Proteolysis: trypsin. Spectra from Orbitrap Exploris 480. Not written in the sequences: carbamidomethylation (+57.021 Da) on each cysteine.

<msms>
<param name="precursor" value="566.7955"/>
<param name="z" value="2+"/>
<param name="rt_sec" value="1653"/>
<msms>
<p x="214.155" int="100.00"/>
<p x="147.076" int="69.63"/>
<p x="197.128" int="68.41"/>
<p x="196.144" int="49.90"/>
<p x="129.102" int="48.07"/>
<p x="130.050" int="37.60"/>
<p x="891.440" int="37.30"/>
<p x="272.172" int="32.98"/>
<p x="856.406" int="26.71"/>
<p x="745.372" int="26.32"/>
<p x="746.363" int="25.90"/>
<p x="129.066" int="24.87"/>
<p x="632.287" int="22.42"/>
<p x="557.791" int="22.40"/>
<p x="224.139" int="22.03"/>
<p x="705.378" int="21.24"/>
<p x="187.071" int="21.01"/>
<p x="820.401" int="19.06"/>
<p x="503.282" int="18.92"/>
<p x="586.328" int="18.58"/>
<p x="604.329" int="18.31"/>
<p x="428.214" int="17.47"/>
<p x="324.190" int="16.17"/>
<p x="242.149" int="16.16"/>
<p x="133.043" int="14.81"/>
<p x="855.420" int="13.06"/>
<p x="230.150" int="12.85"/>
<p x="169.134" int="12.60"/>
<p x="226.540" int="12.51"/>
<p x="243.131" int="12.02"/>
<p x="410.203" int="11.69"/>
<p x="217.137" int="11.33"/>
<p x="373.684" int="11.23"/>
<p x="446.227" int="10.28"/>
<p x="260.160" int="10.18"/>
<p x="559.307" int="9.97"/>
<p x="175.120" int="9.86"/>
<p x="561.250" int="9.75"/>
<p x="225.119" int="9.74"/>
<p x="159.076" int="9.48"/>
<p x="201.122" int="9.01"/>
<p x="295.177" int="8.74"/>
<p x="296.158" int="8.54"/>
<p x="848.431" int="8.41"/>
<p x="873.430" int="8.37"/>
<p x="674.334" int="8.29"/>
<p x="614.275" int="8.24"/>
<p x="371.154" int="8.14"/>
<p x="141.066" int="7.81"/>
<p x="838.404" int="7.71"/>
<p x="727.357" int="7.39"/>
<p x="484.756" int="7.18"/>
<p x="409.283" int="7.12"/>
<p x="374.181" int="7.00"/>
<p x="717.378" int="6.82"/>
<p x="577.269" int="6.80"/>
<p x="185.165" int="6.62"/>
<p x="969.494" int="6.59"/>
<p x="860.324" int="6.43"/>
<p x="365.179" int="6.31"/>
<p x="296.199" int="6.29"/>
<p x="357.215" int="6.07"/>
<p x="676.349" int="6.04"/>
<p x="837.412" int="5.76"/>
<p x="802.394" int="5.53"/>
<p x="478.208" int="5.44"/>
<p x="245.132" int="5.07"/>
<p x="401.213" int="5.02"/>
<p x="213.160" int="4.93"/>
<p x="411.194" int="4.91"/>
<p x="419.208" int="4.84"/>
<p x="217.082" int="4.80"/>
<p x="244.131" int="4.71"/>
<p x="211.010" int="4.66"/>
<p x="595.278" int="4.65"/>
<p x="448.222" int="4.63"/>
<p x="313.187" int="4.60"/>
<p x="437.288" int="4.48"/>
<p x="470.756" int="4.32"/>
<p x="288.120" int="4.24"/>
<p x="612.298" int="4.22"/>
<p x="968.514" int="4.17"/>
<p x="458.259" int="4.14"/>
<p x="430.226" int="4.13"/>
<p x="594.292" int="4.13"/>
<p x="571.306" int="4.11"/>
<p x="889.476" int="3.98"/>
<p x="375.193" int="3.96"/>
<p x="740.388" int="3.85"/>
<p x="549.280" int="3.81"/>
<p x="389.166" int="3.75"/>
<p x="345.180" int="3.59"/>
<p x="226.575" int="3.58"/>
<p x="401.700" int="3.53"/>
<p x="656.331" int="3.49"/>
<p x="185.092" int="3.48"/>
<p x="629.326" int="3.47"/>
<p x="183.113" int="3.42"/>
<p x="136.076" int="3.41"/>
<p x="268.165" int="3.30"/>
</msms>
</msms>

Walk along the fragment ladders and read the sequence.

Neutral precursor mass: 1131.576 Da, from m/z 566.7955 at charge 2+.

y ions in order from the C-terminus, measured from water plus a proton (19.018):
y1 147.076: +128.058 = Q
y2 260.160: +113.084 = L/I
y4 503.282: +243.122 = possibly D + K, or R + S (order not shown)
y5 604.329: +101.047 = T
y6 705.378: +101.049 = T
y7 820.401: +115.023 = D
y8 891.440: +71.039 = A
Beyond the last y ion, up to the whole peptide (MH+): 241.14 = possibly L/I + Q (order not shown)

b ions, from the N-terminus, starting at a proton (1.007):
b2 242.149: +241.142 = possibly L/I + Q (order not shown)
b3 313.187: +71.038 = A
b4 428.214: +115.027 = D
b 873.430: +445.216 = residues left unassigned
MH+ minus water minus the last b ion: 241.14 = possibly L/I + Q (order not shown)

The steps fix [241.142]ADTT[243.122]LQ, where a mass stands for residues that they leave open. Leu and Ile weigh the same, so both are written L.

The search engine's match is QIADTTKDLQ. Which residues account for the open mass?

The gap of 241.142 is QI, calculated 241.143.
The gap of 243.122 is KD, calculated 243.122.
Calculated mass 1131.577 Da; observed 1131.576 Da.

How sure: almost certain
Annotated peaks:
147.076 → y1
260.160 → y2
503.282 → y4
604.329 → y5
705.378 → y6
820.401 → y7
891.440 → y8
446.227 → y8 2+
242.149 → b2
313.187 → b3
428.214 → b4
873.430 → b8
129.066 → y1-H2O
130.050 → y1-NH3
243.131 → y2-NH3
802.394 → y7-H2O
401.700 → y7-H2O 2+
224.139 → b2-H2O
295.177 → b3-H2O
296.158 → b3-NH3
410.203 → b4-H2O
612.298 → b6-H2O
740.388 → b7-H2O
855.420 → b8-H2O
856.406 → b8-NH3
969.494 → b9-NH3
484.756 → b9-H2O 2+
214.155 → a2
557.791 → p-H2O 2+
159.076 → internal-AD-CO
187.071 → internal-AD
217.082 → internal-DT
230.150 → internal-TK
244.131 → internal-KD
288.120 → internal-ADT
357.215 → internal-KDL
389.166 → internal-ADTT
458.259 → internal-TKDL